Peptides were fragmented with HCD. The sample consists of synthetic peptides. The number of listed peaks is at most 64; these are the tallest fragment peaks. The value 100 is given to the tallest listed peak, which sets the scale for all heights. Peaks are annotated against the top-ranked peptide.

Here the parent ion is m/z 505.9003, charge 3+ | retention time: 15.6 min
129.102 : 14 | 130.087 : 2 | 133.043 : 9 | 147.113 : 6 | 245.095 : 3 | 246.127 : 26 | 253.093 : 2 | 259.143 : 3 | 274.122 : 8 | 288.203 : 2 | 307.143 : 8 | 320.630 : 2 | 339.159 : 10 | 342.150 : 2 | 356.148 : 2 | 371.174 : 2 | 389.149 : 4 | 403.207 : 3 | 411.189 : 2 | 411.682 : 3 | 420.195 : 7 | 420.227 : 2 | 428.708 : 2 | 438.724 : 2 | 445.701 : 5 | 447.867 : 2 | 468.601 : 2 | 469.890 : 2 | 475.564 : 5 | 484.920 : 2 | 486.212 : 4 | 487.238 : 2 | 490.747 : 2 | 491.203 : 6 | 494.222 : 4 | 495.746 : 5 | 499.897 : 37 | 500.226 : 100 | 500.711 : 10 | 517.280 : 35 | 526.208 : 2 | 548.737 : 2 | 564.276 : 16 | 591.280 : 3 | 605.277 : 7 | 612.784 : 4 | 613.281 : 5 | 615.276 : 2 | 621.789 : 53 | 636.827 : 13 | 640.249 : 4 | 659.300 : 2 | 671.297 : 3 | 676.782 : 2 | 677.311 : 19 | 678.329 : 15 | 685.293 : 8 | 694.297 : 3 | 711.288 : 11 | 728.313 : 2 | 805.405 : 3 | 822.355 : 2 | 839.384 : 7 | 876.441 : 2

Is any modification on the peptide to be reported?
Yes. Present: carbamidomethylation on C1, carbamidomethylation on C8 and carbamidomethylation on C11.

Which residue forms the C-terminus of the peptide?
K, lysine.

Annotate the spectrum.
{"129.102": "y1-H2O", "130.087": "y1-NH3", "133.043": "a1", "147.113": "y1", "246.127": "a2", "253.093": "int(DH)", "259.143": "y4^2+", "274.122": "b2", "307.143": "y2", "320.630": "b5^2+", "339.159": "y5^2+", "356.148": "b6^2+", "371.174": "int(C[Carbamidomethyl]PL)", "389.149": "b3", "403.207": "y6^2+", "411.189": "b7-H2O^2+", "411.682": "b7-NH3^2+", "420.195": "b7^2+", "420.227": "y3", "438.724": "y7^2+", "487.238": "y8-NH3^2+", "491.203": "b8-H2O^2+", "495.746": "y8^2+", "499.897": "precursor-H2O^3+", "500.226": "precursor-NH3^3+", "517.280": "y4", "526.208": "b4", "548.737": "b9^2+", "564.276": "y9^2+", "605.277": "b10^2+", "612.784": "y10-H2O^2+", "613.281": "y10-NH3^2+", "621.789": "y10^2+", "640.249": "b5", "676.782": "b11-NH3^2+", "677.311": "y5", "678.329": "y11^2+", "685.293": "b11^2+", "711.288": "b6", "805.405": "y6", "822.355": "b7-NH3", "839.384": "b7", "876.441": "y7"}

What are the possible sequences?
{"C[Carbamidomethyl]LDHNAKC[Carbamidomethyl]PLC[Carbamidomethyl]K": "99%"}

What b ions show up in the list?
b2, b3, b4, b5, b6, b7, b9, b10 and b11.

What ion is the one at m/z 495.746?
The peak at m/z 495.746 belongs to y8^2+, i.e. the last 8 residues (NAKCPLCK), charge 2+.

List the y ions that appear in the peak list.
y1, y2, y3, y4, y5, y6, y7, y8, y9, y10 and y11.

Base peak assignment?
Assignment for m/z 500.226: precursor-NH3^3+, i.e. the whole peptide after loss of ammonia.